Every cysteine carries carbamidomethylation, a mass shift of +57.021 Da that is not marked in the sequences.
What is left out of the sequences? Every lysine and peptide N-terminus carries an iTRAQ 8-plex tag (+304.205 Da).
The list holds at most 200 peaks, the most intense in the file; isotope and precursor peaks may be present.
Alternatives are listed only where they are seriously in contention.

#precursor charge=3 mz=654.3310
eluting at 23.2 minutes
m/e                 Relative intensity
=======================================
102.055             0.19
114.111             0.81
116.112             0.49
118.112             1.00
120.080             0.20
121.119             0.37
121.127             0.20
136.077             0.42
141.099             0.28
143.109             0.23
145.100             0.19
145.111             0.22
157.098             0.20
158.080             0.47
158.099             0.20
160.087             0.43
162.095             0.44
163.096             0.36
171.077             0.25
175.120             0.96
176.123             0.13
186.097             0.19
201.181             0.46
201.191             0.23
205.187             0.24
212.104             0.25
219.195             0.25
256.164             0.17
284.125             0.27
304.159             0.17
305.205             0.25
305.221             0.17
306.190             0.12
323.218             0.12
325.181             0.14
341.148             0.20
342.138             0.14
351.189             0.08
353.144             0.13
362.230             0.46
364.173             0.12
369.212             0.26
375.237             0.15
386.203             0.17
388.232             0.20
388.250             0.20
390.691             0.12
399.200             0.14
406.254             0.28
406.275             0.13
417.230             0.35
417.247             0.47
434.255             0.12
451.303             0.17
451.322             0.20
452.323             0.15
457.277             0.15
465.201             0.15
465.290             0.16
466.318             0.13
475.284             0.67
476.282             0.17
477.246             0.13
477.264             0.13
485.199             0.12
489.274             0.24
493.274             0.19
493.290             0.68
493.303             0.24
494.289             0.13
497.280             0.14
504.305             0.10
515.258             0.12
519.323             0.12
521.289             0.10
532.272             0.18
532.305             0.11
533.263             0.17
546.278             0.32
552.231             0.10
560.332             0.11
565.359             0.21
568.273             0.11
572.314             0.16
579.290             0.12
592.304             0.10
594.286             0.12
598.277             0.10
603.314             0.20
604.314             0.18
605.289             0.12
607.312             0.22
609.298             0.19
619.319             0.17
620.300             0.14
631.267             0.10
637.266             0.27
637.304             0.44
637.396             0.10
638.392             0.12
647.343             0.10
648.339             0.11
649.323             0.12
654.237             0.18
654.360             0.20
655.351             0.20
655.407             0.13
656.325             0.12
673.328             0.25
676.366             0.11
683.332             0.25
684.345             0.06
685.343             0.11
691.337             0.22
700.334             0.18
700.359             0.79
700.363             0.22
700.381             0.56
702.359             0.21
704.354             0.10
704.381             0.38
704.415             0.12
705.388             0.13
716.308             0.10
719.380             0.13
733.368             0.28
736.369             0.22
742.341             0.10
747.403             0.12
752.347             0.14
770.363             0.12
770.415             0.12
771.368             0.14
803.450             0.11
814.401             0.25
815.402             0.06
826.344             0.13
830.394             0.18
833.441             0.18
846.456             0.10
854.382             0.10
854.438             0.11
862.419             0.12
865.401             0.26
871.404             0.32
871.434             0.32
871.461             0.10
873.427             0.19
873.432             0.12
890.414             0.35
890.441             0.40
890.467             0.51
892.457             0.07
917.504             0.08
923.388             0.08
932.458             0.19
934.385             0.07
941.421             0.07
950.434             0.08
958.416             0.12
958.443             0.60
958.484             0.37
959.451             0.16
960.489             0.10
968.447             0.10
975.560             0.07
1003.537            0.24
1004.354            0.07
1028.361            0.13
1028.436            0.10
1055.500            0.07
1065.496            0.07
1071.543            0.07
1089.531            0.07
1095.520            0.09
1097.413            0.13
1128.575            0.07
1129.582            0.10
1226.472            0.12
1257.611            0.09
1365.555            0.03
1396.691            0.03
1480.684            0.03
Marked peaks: 175.12 = y1, 304.16 = y2, 417.25 = y3, 532.27 = y4, 603.31 = y5, 700.36 = y6, 814.40 = y7, 871.43 = y8, 958.44 = y9, 1071.54 = y10, 1128.58 = y11, 1257.61 = y12, 406.25 = b1, 493.29 = b2, 704.38 = b4, 833.44 = b5, 890.44 = b6, 1003.54 = b7, 683.33 = y6-NH3, 399.20 = y7-NH3++, 854.38 = y8-NH3, 941.42 = y9-NH3, 620.30 = y12-H2O++, 475.28 = b2-H2O, 873.43 = b6-NH3, 1129.58 = b9-H2O, 465.29 = a2, 648.34 = precursor-H2O+++, 284.13 = internal PAD, 102.06 = immonium E, 114.11 = reporter ion, 116.11 = reporter ion, 118.11 = reporter ion, 121.12 = reporter ion, 176.12 = y1 iso1, 494.29 = b2 iso1, 705.39 = b4 iso1, 815.40 = y7 iso1, 959.45 = y9 iso1
Best match: TSPNEGLSGNPADIER 99%
Molecular formula: C74[13C]7H133N24[15N]O31
Calculated mass: 1959.9805 Da
Mass error: -4.7 ppm
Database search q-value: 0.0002
Source protein: Calcium-transporting ATPase (ATP2B1, A0ABI7X7K9)
Order not shown by the fragments: P3-N4

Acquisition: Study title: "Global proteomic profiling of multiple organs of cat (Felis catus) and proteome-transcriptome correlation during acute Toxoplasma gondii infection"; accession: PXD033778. Species of origin: Felis catus. The sample: time: 7 days post-infection. The sample was digested using trypsin. Data acquired on TripleTOF 5600.